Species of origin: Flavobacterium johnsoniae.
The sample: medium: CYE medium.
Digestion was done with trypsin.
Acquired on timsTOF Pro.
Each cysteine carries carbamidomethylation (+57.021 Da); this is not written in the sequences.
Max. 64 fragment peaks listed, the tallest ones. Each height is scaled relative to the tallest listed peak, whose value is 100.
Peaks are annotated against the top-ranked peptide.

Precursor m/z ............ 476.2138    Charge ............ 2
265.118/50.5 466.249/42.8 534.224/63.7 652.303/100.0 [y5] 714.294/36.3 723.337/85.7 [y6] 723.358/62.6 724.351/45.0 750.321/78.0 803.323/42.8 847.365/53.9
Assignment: NNASNFER - 90%
Modified residues: none | Elemental formula: C38H58N14O15 | Theoretical neutral mass: 950.4206 Da | Precursor error: -7.9 ppm | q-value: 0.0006 | Taxon: Flavobacterium johnsoniae | Residues whose order the peaks leave open: S4-R8